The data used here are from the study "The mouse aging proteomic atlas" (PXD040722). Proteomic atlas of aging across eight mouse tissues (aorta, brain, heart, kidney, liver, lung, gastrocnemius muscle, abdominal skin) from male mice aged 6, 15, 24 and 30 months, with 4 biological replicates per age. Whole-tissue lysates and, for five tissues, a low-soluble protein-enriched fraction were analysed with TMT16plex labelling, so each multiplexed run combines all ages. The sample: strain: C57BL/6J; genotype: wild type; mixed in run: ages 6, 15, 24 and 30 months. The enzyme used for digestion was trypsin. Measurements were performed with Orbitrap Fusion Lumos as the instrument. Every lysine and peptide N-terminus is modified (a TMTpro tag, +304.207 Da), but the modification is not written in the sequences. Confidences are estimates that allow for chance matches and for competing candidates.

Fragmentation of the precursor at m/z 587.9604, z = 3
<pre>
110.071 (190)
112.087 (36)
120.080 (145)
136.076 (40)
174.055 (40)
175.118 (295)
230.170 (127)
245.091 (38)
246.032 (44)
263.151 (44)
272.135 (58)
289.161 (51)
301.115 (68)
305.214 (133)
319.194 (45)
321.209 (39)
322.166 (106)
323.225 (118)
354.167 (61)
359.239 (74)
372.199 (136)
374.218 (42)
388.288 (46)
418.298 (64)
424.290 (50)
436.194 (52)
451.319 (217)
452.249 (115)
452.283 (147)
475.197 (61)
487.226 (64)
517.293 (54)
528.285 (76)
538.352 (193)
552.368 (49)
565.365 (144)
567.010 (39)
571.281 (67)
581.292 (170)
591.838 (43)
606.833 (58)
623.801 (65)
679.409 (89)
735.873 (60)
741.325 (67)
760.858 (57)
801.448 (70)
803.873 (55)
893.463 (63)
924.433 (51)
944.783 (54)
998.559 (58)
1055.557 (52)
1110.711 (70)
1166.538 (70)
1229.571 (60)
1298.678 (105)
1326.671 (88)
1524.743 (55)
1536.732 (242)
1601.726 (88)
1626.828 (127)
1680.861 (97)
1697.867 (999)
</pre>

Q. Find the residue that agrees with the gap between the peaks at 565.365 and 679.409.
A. The interval measures 114.044 and matches asparagine (N), residue mass 114.043.

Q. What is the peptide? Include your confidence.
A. FLNNFDRDM[Oxidation]NR (0.99)

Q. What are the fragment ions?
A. 175.12 [y1]; 289.16 [y2]; 436.19 [y3]; 354.17 [y5++]; 452.28 [b1]; 565.37 [b2]; 679.41 [b3]; 1055.56 [b6]; 1326.67 [b8]; 272.14 [y2-NH3]; 372.20 [y3-CH4SO]; 487.23 [y4-CH4SO]; 322.17 [y5-CH4SO++]; 424.29 [a1]; 1298.68 [a8]; 112.09 [Imm-R-NH3]; 120.08 [Imm-F]; 305.21 [intact tag]

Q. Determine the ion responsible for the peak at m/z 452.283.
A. Ion: b1. m/z: 452.283. Corresponds to the first residue (F), charge 1+.

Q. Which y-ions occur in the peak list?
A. y1, y2, y3 and y5.